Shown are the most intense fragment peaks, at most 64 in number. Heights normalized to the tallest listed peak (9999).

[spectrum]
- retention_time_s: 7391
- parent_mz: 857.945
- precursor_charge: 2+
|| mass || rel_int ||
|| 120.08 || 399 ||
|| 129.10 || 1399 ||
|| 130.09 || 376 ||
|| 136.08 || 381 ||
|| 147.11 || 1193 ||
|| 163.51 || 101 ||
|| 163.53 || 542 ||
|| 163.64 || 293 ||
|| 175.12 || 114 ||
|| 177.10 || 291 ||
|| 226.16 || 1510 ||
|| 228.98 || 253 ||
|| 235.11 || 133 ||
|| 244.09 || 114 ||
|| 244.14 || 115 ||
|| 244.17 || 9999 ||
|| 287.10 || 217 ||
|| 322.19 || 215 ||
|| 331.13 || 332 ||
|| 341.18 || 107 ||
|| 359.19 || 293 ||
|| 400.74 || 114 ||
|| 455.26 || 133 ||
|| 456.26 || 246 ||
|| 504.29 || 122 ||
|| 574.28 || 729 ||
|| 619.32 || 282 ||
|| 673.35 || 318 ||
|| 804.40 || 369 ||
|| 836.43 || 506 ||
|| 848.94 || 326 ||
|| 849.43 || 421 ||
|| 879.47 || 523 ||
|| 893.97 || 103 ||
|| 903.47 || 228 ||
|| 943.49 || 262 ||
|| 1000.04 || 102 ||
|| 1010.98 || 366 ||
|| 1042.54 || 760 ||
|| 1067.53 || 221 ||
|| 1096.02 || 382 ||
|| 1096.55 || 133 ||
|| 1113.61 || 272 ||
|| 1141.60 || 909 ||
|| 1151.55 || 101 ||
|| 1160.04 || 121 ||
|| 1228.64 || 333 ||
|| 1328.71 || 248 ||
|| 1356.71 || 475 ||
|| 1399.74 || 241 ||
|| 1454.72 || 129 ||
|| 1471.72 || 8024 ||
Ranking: {"AYLRDFIYVSQDPK": "confident"}
Mods: none; Monoisotopic mass: 1713.8726 Da; Matched intensity: 84%; Cleavages seen: 10 of 13; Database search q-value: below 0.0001; Taxon: Mus musculus; Residues whose order the peaks leave open: A1-Y2, L3-R4, F6-I7
Interpreted peaks: 147.11 -> y1, 244.17 -> y2, 359.19 -> y3, 574.28 -> y5, 673.35 -> y6, 235.11 -> b2, 504.29 -> b4, 619.32 -> b5, 879.47 -> b7, 1042.54 -> b8, 1141.60 -> b9, 1228.64 -> b10, 1356.71 -> b11, 1471.72 -> b12, 129.10 -> y1-H2O, 130.09 -> y1-NH3, 226.16 -> y2-H2O, 341.18 -> y3-H2O, 1113.61 -> a9, 1328.71 -> a11, 848.94 -> precursor-H2O++, 849.43 -> precursor-NH3++, 244.09 -> int. QD, 331.13 -> int. SQD, 120.08 -> imm. F, 136.08 -> imm. Y

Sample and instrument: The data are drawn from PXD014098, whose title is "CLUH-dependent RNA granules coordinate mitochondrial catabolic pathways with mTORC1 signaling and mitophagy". The sample was prepared from Mus musculus. Conditions of this sample: material: primary hepatocytes; genotype: liver-specific Cluh knockout. The sample was digested using trypsin. MS/MS on Q Exactive, fragmentation by HCD.